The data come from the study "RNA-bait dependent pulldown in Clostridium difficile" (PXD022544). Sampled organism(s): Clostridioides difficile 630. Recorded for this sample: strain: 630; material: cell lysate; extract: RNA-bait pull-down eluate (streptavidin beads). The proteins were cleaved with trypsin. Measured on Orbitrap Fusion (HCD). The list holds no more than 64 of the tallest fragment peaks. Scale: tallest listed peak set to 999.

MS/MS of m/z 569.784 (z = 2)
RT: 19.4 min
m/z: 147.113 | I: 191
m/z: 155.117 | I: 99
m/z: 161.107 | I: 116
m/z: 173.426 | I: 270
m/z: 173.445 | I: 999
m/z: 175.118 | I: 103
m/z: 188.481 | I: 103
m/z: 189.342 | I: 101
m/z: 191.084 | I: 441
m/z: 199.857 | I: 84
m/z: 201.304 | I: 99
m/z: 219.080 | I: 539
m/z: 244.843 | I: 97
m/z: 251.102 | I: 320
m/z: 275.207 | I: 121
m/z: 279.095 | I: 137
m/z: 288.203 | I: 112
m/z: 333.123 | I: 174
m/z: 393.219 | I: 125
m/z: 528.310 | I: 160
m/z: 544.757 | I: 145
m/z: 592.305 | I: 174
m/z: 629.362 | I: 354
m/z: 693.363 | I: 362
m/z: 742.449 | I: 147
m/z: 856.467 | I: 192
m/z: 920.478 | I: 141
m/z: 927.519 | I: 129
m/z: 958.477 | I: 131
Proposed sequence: M(+15.99)ANITAQM(+15.99)VK - 0.99
Molecular formula: C46H83N13O16S2
Explained intensity: 48%
Backbone bonds with an ion: 6 of 9
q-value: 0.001
Protein: Elongation factor Ts (tsf, Q185S9)
Position in protein: 1-10
Taxon: Clostridioides difficile
Neutral mass: 1137.553 Da
Peak labels: y1 = 147.113; y3 = 393.219; y5 = 592.305; y6 = 693.363; y8 = 920.478; b2 = 219.080; b3 = 333.123; y5-CH4SO = 528.310; y6-CH4SO = 629.362; y7-CH4SO = 742.449; y9-CH4SO = 927.519; a2 = 191.084